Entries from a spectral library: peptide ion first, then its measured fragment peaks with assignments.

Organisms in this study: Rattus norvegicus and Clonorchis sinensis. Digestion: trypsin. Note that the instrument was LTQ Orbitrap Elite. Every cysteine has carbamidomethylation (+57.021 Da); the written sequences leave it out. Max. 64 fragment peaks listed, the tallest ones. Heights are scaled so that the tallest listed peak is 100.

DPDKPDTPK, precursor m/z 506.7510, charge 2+
* m/z:101.107; abundance:3.4; annotation:immonium K
* m/z:110.071; abundance:6.5
* m/z:125.071; abundance:3.9
* m/z:129.102; abundance:89.4; annotation:y1-H2O
* m/z:130.086; abundance:8.2; annotation:y1-NH3
* m/z:133.061; abundance:3.3
* m/z:147.113; abundance:24.8; annotation:y1
* m/z:167.081; abundance:9.3
* m/z:168.065; abundance:3.3
* m/z:171.113; abundance:3.6; annotation:internal-TP-CO
* m/z:184.108; abundance:3.1
* m/z:185.092; abundance:67.6; annotation:a2
* m/z:185.127; abundance:4.3
* m/z:195.076; abundance:8.7; annotation:b2-H2O
* m/z:196.061; abundance:5.1
* m/z:199.108; abundance:5.9; annotation:internal-TP
* m/z:209.092; abundance:8.5
* m/z:213.087; abundance:72.1; annotation:b2
* m/z:226.119; abundance:25.5
* m/z:226.155; abundance:47.0; annotation:y2-H2O
* m/z:227.138; abundance:3.6; annotation:y2-NH3
* m/z:230.112; abundance:4.9
* m/z:244.130; abundance:25.2; annotation:internal-DK
* m/z:244.165; abundance:100.0; annotation:y2
* m/z:261.156; abundance:3.7
* m/z:268.093; abundance:4.8
* m/z:270.108; abundance:4.5
* m/z:292.093; abundance:6.1
* m/z:293.076; abundance:10.6
* m/z:296.124; abundance:10.0; annotation:internal-PDT-H2O
* m/z:301.186; abundance:16.0
* m/z:310.103; abundance:15.0; annotation:b3-H2O
* m/z:314.134; abundance:34.1; annotation:internal-PDT
* m/z:318.653; abundance:3.5
* m/z:323.171; abundance:10.4
* m/z:325.660; abundance:3.6
* m/z:327.201; abundance:9.8; annotation:y3-H2O
* m/z:328.114; abundance:15.0; annotation:b3
* m/z:341.181; abundance:24.3; annotation:internal-PDK
* m/z:345.212; abundance:25.8; annotation:y3
* m/z:358.208; abundance:10.2
* m/z:367.158; abundance:4.2
* m/z:379.159; abundance:3.1
* m/z:397.208; abundance:5.7
* m/z:411.187; abundance:3.2; annotation:internal-PDTP
* m/z:424.219; abundance:8.7
* m/z:427.221; abundance:3.3
* m/z:438.195; abundance:3.5; annotation:b4-H2O
* m/z:440.234; abundance:5.7; annotation:y8-H2O++
* m/z:442.229; abundance:12.5; annotation:y4-H2O
* m/z:449.236; abundance:10.2; annotation:y8++
* m/z:456.209; abundance:9.2; annotation:b4
* m/z:460.242; abundance:6.7; annotation:y4
* m/z:495.254; abundance:3.5
* m/z:513.271; abundance:6.6
* m/z:539.288; abundance:14.5
* m/z:553.261; abundance:8.1; annotation:b5
* m/z:557.294; abundance:53.4; annotation:y5
* m/z:636.300; abundance:5.9
* m/z:654.309; abundance:8.1; annotation:internal-PDKPDT
* m/z:667.377; abundance:5.9; annotation:y6-H2O
* m/z:685.388; abundance:14.1; annotation:y6
* m/z:782.409; abundance:5.5; annotation:y7-H2O
* m/z:800.413; abundance:22.9; annotation:y7
Certainty: firm, 99%

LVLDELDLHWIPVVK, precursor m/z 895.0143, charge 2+
* m/z:110.071; abundance:26.4; annotation:immonium H
* m/z:120.081; abundance:7.6
* m/z:129.101; abundance:17.1; annotation:y1-H2O
* m/z:130.066; abundance:6.3
* m/z:130.085; abundance:13.4; annotation:y1-NH3
* m/z:147.112; abundance:31.0; annotation:y1
* m/z:159.059; abundance:6.7
* m/z:159.091; abundance:18.8; annotation:immonium W
* m/z:169.132; abundance:21.4
* m/z:185.164; abundance:100.0; annotation:a2
* m/z:197.127; abundance:44.1
* m/z:201.121; abundance:9.3
* m/z:211.145; abundance:5.1
* m/z:213.158; abundance:52.5; annotation:b2
* m/z:216.099; abundance:7.7
* m/z:217.083; abundance:4.8
* m/z:223.156; abundance:5.7
* m/z:228.171; abundance:7.4
* m/z:229.117; abundance:18.4
* m/z:243.134; abundance:6.8
* m/z:245.075; abundance:17.5
* m/z:245.112; abundance:5.3
* m/z:246.180; abundance:40.3; annotation:y2
* m/z:251.149; abundance:15.1
* m/z:256.094; abundance:6.4
* m/z:274.103; abundance:5.1
* m/z:290.132; abundance:14.1
* m/z:290.162; abundance:9.1
* m/z:296.149; abundance:8.4
* m/z:296.195; abundance:12.1; annotation:internal-PVV
* m/z:324.142; abundance:16.5
* m/z:358.158; abundance:29.9; annotation:internal-LDE
* m/z:366.175; abundance:17.6; annotation:internal-DLH
* m/z:367.183; abundance:5.1
* m/z:419.216; abundance:8.0
* m/z:437.227; abundance:26.1; annotation:internal-LHW
* m/z:441.271; abundance:6.0; annotation:b4
* m/z:442.300; abundance:44.4; annotation:y4
* m/z:457.224; abundance:5.7; annotation:internal-VLDE
* m/z:471.246; abundance:7.6
* m/z:473.183; abundance:12.3; annotation:internal-DELD
* m/z:479.260; abundance:7.7; annotation:internal-LDLH
* m/z:552.250; abundance:11.0; annotation:internal-DLHW
* m/z:555.388; abundance:5.2; annotation:y5
* m/z:586.267; abundance:20.1
* m/z:608.301; abundance:5.9
* m/z:637.346; abundance:7.2
* m/z:661.299; abundance:6.4
* m/z:665.332; abundance:10.8
* m/z:666.346; abundance:6.1
* m/z:695.335; abundance:5.0
* m/z:699.356; abundance:4.8
* m/z:723.325; abundance:17.2
* m/z:798.416; abundance:9.4; annotation:b7
* m/z:808.423; abundance:8.7
* m/z:809.415; abundance:4.9
* m/z:836.408; abundance:15.0
* m/z:881.417; abundance:4.8
* m/z:909.397; abundance:10.7
* m/z:935.477; abundance:5.4
* m/z:994.491; abundance:6.0
* m/z:1022.481; abundance:16.2
* m/z:1048.555; abundance:8.9; annotation:b9
* m/z:1136.558; abundance:4.8
Certainty: firm, 99%

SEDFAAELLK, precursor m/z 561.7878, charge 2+
* m/z:102.054; abundance:13.9; annotation:immonium E
* m/z:110.071; abundance:34.1
* m/z:120.080; abundance:54.0; annotation:immonium F
* m/z:126.054; abundance:26.9
* m/z:129.102; abundance:18.9; annotation:y1-H2O
* m/z:130.085; abundance:14.7; annotation:y1-NH3
* m/z:136.075; abundance:12.4
* m/z:141.102; abundance:4.0
* m/z:143.081; abundance:12.5
* m/z:143.118; abundance:6.3
* m/z:144.065; abundance:10.9
* m/z:147.112; abundance:28.1; annotation:y1
* m/z:153.066; abundance:5.2
* m/z:154.049; abundance:29.5
* m/z:156.076; abundance:10.9
* m/z:159.092; abundance:6.5
* m/z:159.114; abundance:5.2
* m/z:171.075; abundance:33.2
* m/z:171.114; abundance:6.0
* m/z:172.061; abundance:5.7
* m/z:175.118; abundance:16.3
* m/z:183.150; abundance:5.5
* m/z:187.107; abundance:10.2
* m/z:187.145; abundance:5.5
* m/z:189.086; abundance:100.0; annotation:a2
* m/z:191.118; abundance:4.2
* m/z:199.072; abundance:6.9; annotation:b2-H2O
* m/z:199.181; abundance:4.6
* m/z:201.086; abundance:21.0
* m/z:201.123; abundance:6.2
* m/z:205.098; abundance:5.0
* m/z:215.139; abundance:6.5
* m/z:217.080; abundance:48.8; annotation:b2
* m/z:217.134; abundance:4.6
* m/z:219.113; abundance:8.5
* m/z:227.066; abundance:5.9
* m/z:235.106; abundance:29.6
* m/z:243.134; abundance:7.5
* m/z:245.076; abundance:8.7
* m/z:257.139; abundance:8.1
* m/z:260.125; abundance:4.4
* m/z:260.195; abundance:26.6; annotation:y2
* m/z:263.101; abundance:26.1
* m/z:272.123; abundance:31.3; annotation:internal-AAE
* m/z:285.133; abundance:15.6
* m/z:287.176; abundance:5.0
* m/z:290.149; abundance:8.6; annotation:internal-FAA
* m/z:292.130; abundance:4.7
* m/z:314.099; abundance:5.8; annotation:b3-H2O
* m/z:314.170; abundance:17.2; annotation:internal-AEL
* m/z:332.107; abundance:19.0; annotation:b3
* m/z:334.138; abundance:34.6; annotation:internal-DFA
* m/z:373.280; abundance:13.8; annotation:y3
* m/z:380.207; abundance:13.4
* m/z:385.103; abundance:5.4
* m/z:385.207; abundance:11.3; annotation:internal-AAEL
* m/z:405.176; abundance:12.5; annotation:internal-DFAA
* m/z:419.195; abundance:8.2
* m/z:463.182; abundance:4.8; annotation:internal-EDFA
* m/z:484.310; abundance:4.5; annotation:y4-H2O
* m/z:534.214; abundance:11.2
* m/z:573.360; abundance:11.1; annotation:y5
* m/z:644.398; abundance:9.3; annotation:y6
* m/z:906.489; abundance:4.0; annotation:y8
Certainty: firm, 99%